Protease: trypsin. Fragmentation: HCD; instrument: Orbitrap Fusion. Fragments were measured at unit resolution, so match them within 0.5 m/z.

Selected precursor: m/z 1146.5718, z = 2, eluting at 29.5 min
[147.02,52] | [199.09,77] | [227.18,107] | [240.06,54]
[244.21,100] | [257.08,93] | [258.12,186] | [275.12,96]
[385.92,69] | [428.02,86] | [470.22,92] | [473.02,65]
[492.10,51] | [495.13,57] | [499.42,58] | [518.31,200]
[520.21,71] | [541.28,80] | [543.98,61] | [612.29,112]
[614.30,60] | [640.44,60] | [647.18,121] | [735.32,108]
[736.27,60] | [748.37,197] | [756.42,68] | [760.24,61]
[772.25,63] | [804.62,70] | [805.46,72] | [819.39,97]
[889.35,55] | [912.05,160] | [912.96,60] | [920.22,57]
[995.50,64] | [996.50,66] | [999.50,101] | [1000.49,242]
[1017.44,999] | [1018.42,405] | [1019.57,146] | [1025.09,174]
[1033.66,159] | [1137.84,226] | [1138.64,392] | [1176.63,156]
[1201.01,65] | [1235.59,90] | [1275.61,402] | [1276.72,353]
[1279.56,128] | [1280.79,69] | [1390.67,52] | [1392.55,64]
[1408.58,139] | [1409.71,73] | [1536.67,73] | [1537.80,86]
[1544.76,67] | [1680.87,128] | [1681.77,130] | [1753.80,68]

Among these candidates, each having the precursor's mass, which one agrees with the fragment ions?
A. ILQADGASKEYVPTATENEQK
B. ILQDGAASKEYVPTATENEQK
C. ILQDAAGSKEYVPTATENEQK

Pick C, ILQDAAGSKEYVPTATENEQK. b and y ions that find a matching peak: 19 for A, 20 for B and 23 for C.

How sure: 0.99
Assignments: {"y1": 147.02, "y2": 275.12, "y4": 518.31, "y5": 647.18, "y6": 748.37, "y7": 819.39, "y9": 1017.44, "y11": 1279.56, "y11++": 640.44, "y12": 1408.58, "y13": 1536.67, "y15": 1680.87, "y17++": 912.05, "y19++": 1033.66, "b2": 227.18, "b4": 470.22, "b5": 541.28, "b6": 612.29, "b8": 756.42, "b11": 1176.63, "b12": 1275.61, "b15": 1544.76, "y2-H2O": 257.08, "y2-NH3": 258.12, "y9-H2O": 999.50, "y12-H2O": 1390.67, "b10-H2O": 995.50, "b10-NH3": 996.50, "a2": 199.09, "y9-NH3 or b19-H2O++": 1000.49, "p-H2O++": 1137.84, "y9 isotope": 1018.42, "b12 isotope": 1276.72, "y12 isotope": 1409.71, "y13 isotope": 1537.80, "y15 isotope": 1681.77}